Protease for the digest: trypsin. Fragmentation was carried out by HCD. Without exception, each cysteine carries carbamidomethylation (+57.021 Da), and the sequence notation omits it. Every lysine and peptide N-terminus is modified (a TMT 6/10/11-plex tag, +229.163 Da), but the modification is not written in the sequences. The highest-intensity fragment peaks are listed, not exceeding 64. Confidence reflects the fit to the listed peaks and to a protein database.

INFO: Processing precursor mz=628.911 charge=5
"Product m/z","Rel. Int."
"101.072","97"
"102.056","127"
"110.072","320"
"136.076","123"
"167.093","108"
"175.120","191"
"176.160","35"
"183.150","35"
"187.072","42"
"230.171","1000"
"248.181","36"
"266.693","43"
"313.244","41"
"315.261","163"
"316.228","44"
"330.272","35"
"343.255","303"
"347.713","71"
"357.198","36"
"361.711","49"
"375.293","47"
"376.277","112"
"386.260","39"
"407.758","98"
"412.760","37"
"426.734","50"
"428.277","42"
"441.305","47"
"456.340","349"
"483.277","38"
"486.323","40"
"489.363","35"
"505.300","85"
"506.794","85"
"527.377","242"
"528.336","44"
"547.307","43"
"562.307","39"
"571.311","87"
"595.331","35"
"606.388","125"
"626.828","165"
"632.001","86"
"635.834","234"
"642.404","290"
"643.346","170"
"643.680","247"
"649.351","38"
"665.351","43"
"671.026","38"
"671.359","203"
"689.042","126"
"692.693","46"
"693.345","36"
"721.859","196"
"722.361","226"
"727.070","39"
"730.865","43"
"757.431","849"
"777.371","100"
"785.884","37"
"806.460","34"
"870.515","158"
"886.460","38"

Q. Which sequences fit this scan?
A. IIADDLM[+15.9949]KQGDEES[+79.9663]ENS[+79.9663]VKR
Confidence: 0.99

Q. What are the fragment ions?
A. 101.072 is imm. Q, 102.056 is imm. E, 175.120 is y_1+, 230.171 is tag ion, 266.693 is y_2++, 315.261 is a_1+, 316.228 is y_3++, 343.255 is b_1+, 407.758 is y_5-H3PO4++, 456.340 is b_2+, 527.377 is b_3+, 642.404 is b_4+, 757.431 is b_5+, 785.884 is parent++++, 870.515 is b_6+

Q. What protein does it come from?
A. Adenylate cyclase type 9 (Adcy9, P51830), residues 341 to 360.

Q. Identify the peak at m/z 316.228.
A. The peak at m/z 316.228 is assigned to y_3++, which represents the last 3 residues (VKR), charge 2+.

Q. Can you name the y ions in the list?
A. y1, y2 and y3.